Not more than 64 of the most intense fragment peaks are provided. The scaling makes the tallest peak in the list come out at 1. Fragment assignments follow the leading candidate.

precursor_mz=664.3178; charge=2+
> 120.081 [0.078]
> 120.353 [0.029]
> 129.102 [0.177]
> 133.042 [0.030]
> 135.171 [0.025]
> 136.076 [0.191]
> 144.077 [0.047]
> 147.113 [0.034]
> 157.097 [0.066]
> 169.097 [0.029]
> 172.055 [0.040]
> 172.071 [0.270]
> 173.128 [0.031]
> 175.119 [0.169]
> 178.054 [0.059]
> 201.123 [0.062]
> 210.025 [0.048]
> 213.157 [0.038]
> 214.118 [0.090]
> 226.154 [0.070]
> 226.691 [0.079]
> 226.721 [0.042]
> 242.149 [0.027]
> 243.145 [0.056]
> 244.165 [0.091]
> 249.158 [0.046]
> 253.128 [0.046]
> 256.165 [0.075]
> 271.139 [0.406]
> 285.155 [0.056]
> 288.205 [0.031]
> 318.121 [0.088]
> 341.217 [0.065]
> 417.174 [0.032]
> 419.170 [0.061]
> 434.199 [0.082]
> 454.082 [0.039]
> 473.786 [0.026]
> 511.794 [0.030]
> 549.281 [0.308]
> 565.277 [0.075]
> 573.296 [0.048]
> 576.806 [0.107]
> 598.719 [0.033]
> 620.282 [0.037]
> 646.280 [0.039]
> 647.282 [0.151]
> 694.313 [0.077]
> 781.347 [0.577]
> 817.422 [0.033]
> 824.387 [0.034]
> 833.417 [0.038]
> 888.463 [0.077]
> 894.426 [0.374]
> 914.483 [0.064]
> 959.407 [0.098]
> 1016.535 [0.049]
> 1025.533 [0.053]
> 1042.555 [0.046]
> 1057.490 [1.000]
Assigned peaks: {"y1 +R": 175.119, "y4 +ENF": 565.277, "y5 +E": 694.313, "y6 +S": 781.347, "y7 +I": 894.426, "y8 +Y": 1057.490, "b2 +NG": 172.071, "b3 +V": 271.139, "b4 +Y": 434.199, "b3-H2O": 253.128, "b4-NH3": 417.174, "a2": 144.077, "a3": 243.145, "internal GV-CO": 129.102, "internal GV": 157.097, "internal IS-CO": 173.128, "internal IS": 201.123, "immonium F": 120.081, "immonium Y": 136.076}
Putative IDs:
- NGVYISEENFR, probability 99%
Calculated monoisotopic mass: 1326.6204 Da | Explained intensity: 61% | Bonds covered: 7 of 10 | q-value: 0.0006 | Taxon: Homo sapiens | Neutral mass: 1326.621 Da | Order not fixed by the main ion series: N1-G2, E8-F10

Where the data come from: The sample was sourced from Homo sapiens. Sample conditions: material: cell lysate immunoprecipitate; genotype: USP20-Flag overexpression; treatment: anti-Flag (USP20-Flag) pull-down. Digestion protease: trypsin. The data come from Orbitrap Exploris 480. Where isotope peaks gave a fragment's charge, it was converted to its singly charged m/z.